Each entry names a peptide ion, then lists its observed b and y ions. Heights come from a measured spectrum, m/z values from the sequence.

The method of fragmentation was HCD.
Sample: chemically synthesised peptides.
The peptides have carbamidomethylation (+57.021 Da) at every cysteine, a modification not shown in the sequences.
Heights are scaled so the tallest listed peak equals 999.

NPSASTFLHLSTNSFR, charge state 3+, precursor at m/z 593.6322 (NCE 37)
175.119 160 <y(1)>
212.103 140 <b(2)>
299.135 20 <b(3)>
322.187 50 <y(2)>
409.219 60 <y(3)>
481.246 420 <y(8)^2>
523.262 90 <y(4)>
537.788 80 <y(9)^2>
611.322 110 <y(10)^2>
624.310 180 <y(5)>
661.846 80 <y(11)^2>
705.362 120 <y(12)^2>
711.342 999 <y(6)>
740.881 60 <y(13)^2>
784.397 120 <y(14)^2>
824.426 909 <y(7)>
961.485 549 <y(8)>
1074.569 160 <y(9)>
1221.637 50 <y(10)>

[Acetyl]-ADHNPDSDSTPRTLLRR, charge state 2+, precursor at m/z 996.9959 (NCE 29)
175.119 480 <y(1)>
366.141 60 <b(3)>
444.304 10 <y(3)>
480.184 170 <b(4)>
550.338 80 <y(9)^2>
651.368 250 <y(11)^2>
658.436 10 <y(5)>
692.263 190 <b(6)>
757.408 70 <y(13)^2>
814.429 30 <y(14)^2>
882.959 999 <y(15)^2>
894.322 210 <b(8)>
909.940 220 <b(16)^2>
911.590 20 <y(7)>
940.472 40 <y(16)^2>
1099.669 180 <y(9)>
1301.728 80 <y(11)>
1818.873 50 <b(16)>

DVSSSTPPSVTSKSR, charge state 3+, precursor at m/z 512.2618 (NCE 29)
215.103 190 <b(2)>
302.135 40 <b(3)>
431.243 90 <y(8)^2>
477.278 20 <y(4)>
479.769 999 <y(9)^2>
530.293 70 <y(10)^2>
573.809 40 <y(11)^2>
578.326 50 <y(5)>
617.325 60 <y(12)^2>
660.841 170 <y(13)^2>
677.394 20 <y(6)>
764.426 40 <y(7)>
861.479 170 <y(8)>
958.532 270 <y(9)>

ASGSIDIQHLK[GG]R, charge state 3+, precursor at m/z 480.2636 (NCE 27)
159.076 170 <b(2)>
175.119 50 <y(1)>
303.130 20 <b(4)>
334.204 30 <y(4)^2>
398.233 20 <y(5)^2>
417.257 50 <y(2)>
454.775 90 <y(6)^2>
512.288 230 <y(7)^2>
530.341 60 <y(3)>
568.830 210 <y(8)^2>
612.346 190 <y(9)^2>
640.857 999 <y(10)^2>
667.400 190 <y(4)>
684.373 519 <y(11)^2>
795.458 150 <y(5)>
908.542 50 <y(6)>
1023.569 70 <y(7)>

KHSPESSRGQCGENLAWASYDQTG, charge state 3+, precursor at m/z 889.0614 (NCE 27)
177.087 235 <y(2)>
266.161 88 <b(2)>
305.146 88 <y(3)>
353.193 59 <b(3)>
420.173 59 <y(4)>
547.771 29 <b(10)^2>
670.268 59 <y(6)>
720.818 29 <b(13)^2>
741.305 59 <y(7)>
777.839 147 <b(14)^2>
834.381 294 <b(15)^2>
869.900 999 <b(16)^2>
927.384 59 <y(8)>
962.940 676 <b(17)^2>
998.458 646 <b(18)^2>
1041.974 382 <b(19)^2>
1123.506 235 <b(20)^2>
1181.019 294 <b(21)^2>
1245.049 147 <b(22)^2>

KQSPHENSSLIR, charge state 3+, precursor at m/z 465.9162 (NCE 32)
175.119 340 <y(1)>
257.161 50 <b(2)>
288.203 130 <y(2)>
289.656 280 <b(5)^2>
344.193 50 <b(3)>
354.177 110 <b(6)^2>
401.287 160 <y(3)>
411.199 70 <b(7)^2>
441.246 70 <b(4)>
454.715 30 <b(8)^2>
478.251 999 <y(8)^2>
488.319 290 <y(4)>
498.231 30 <b(9)^2>
526.778 589 <y(9)^2>
554.773 10 <b(10)^2>
570.294 200 <y(10)^2>
575.351 440 <y(5)>
578.305 100 <b(5)>
634.323 100 <y(11)^2>
689.394 729 <y(6)>
818.437 639 <y(7)>
955.496 130 <y(8)>
1052.548 140 <y(9)>

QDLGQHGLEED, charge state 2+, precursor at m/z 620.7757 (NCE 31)
134.045 999 <y(1)>
244.093 653 <b(2)>
263.087 307 <y(2)>
357.177 211 <b(3)>
392.130 115 <y(3)>
414.198 77 <b(4)>
489.736 96 <b(9)^2>
554.257 77 <b(10)^2>
562.235 58 <y(5)>
679.316 58 <b(6)>
699.294 538 <y(6)>
736.337 135 <b(7)>
849.421 173 <b(8)>
884.374 634 <y(8)>
978.464 250 <b(9)>
997.458 615 <y(9)>
1112.485 269 <y(10)>

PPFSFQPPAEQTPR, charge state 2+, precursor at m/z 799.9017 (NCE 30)
175.119 20 <y(1)>
195.113 20 <b(2)>
272.172 40 <y(2)>
342.181 100 <b(3)>
373.219 20 <y(3)>
429.213 90 <b(4)>
448.235 60 <y(8)^2>
501.278 60 <y(4)>
576.282 70 <b(5)>
704.340 300 <b(6)>
751.375 180 <y(13)^2>
798.410 120 <y(7)>
801.393 20 <b(7)>
895.463 999 <y(8)>
1023.522 140 <y(9)>
1098.526 30 <b(10)>
1170.590 100 <y(10)>
1257.622 120 <y(11)>
1404.691 60 <y(12)>
1501.743 30 <y(13)>

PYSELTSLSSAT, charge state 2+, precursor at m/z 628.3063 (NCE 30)
120.066 999 <y(1)>
191.103 400 <y(2)>
261.123 500 <b(2)>
348.155 240 <b(3)>
365.167 130 <y(4)>
477.198 370 <b(4)>
590.282 300 <b(5)>
691.330 300 <b(6)>
778.362 509 <b(7)>
891.446 140 <b(8)>

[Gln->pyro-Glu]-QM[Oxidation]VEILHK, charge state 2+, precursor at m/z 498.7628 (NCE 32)
147.113 320 <y(1)>
259.075 999 <b(2)>
284.172 589 <y(2)>
320.195 20 <y(5)^2>
358.143 430 <b(3)>
369.729 140 <y(6)^2>
397.256 500 <y(3)>
443.247 40 <y(7)^2>
487.186 370 <b(4)>
510.340 400 <y(4)>
600.270 70 <b(5)>
639.382 500 <y(5)>
738.451 370 <y(6)>
850.413 30 <b(7)>

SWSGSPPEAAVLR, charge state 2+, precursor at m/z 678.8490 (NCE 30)
175.119 60 <y(1)>
274.119 380 <b(2)>
288.203 10 <y(2)>
361.151 40 <b(3)>
378.224 60 <y(7)^2>
387.271 20 <y(3)>
418.172 10 <b(4)>
426.751 559 <y(8)^2>
458.309 10 <y(4)>
505.204 40 <b(5)>
529.346 50 <y(5)>
658.388 20 <y(6)>
755.441 200 <y(7)>
852.494 999 <y(8)>
939.526 120 <y(9)>
996.547 260 <y(10)>
1083.579 699 <y(11)>

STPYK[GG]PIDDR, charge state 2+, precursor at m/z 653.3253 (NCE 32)
175.119 80 <y(1)>
189.087 50 <b(2)>
290.146 280 <y(2)>
405.173 20 <y(3)>
429.227 60 <y(6)^2>
510.759 60 <y(7)^2>
518.257 10 <y(4)>
559.285 999 <y(8)^2>
609.809 20 <y(9)^2>
615.310 709 <y(5)>
691.341 10 <b(5)>
857.448 190 <y(6)>
1020.511 120 <y(7)>
1117.564 250 <y(8)>